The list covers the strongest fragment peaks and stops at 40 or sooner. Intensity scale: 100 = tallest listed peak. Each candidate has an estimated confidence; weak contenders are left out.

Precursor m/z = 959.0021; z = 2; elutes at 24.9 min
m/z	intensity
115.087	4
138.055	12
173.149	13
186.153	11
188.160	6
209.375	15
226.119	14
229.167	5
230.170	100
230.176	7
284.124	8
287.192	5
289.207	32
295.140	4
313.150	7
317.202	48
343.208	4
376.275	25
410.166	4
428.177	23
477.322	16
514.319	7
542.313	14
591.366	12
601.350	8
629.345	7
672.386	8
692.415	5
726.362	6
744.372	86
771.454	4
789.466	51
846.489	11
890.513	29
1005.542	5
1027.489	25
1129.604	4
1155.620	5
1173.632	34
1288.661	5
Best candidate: [+229.1629]-SPQSDPADTPTNTK[+229.1629] 99%
PTMs: a TMT 6/10/11-plex tag on the N-terminus and a TMT 6/10/11-plex tag on K14
Formula: C75[13C]8H135N19[15N]2O30
Theoretical neutral mass: 1915.9893 Da
Error: +0.2 ppm
Intensity explained: 84%
Protein: Proliferation marker protein Ki-67 (MKI67, P46013)
Position in protein: 1861-1874
Residues the ladder does not order: P2-Q3, P6-A7
What each peak is:
226.119	internal-PQ
230.170	cleaved tag
284.124	internal-DPA
289.207	a1
295.140	internal-PQS-H2O
313.150	internal-PQS
317.202	b1
376.275	y1
428.177	internal-PQSD
477.322	y2
514.319	a3
542.313	b3
591.366	y3
601.350	a4
629.345	b4
692.415	y4
726.362	b5-H2O
744.372	b5
771.454	y5-H2O
789.466	y5
890.513	y6
1005.542	y7
1027.489	b8
1155.620	y9-H2O
1173.632	y9
1288.661	y10

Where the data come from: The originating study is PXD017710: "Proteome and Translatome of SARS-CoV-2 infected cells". This sample is of Homo sapiens origin. Conditions of this sample: run type: fraction series; material: cells; fraction: 2. The proteins underwent trypsin digestion. Spectra were acquired by HCD fragmentation; the instrument was Q Exactive HF.